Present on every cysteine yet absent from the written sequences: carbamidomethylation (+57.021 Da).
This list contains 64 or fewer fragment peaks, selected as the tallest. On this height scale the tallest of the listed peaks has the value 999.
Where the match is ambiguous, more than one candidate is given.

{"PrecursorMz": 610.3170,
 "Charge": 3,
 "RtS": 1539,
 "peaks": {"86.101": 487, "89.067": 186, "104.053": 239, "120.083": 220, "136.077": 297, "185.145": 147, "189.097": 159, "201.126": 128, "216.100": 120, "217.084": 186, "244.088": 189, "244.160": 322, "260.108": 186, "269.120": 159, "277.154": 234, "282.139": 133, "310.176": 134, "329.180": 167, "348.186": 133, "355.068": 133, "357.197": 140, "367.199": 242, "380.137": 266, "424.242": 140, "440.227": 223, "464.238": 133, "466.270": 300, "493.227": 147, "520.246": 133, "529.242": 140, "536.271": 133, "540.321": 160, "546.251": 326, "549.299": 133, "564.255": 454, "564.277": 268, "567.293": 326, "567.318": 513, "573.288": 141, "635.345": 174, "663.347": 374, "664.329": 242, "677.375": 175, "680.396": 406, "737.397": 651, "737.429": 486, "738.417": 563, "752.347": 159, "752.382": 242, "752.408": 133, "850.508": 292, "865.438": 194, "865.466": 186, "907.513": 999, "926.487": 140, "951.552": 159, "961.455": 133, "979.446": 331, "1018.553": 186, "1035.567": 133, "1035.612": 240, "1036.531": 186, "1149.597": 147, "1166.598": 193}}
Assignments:
y(9): 907.513
y(5): 567.318
y(7): 737.429
y(6): 680.396
b(6): 663.347
b(9): 979.446
b(5)-18: 546.251
y(4): 466.270
immonium Y: 136.077
y(8): 850.508
b(5): 564.277
y(3): 367.199
immonium M: 104.053
internal-YL: 277.154
y(10)-17: 1018.553
b(2): 217.084
internal-MQ: 260.108
a(6): 635.345
b(4): 493.227
y(11)-17: 1149.597
y(2): 310.176
y(5)-18: 549.299
y(10): 1035.567
a(5): 536.271
b(9)-18: 961.455
internal-TV: 201.126
ID: TDYLAVMQGLGLTVGYK
Match confidence: 0.99
Theoretical neutral mass: 1827.9441 Da
Precursor error: -8.1 ppm
Share of listed intensity explained: 46%
Bond coverage: 13 of 16
Precursor neutral mass: 1827.929 Da
Residues whose order the peaks leave open: T1-D2, Y3-L4, Y16-K17

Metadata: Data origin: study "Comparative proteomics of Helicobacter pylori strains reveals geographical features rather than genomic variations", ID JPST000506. Experimental condition: organism: Helicobacter pylori. Proteins were digested with trypsin.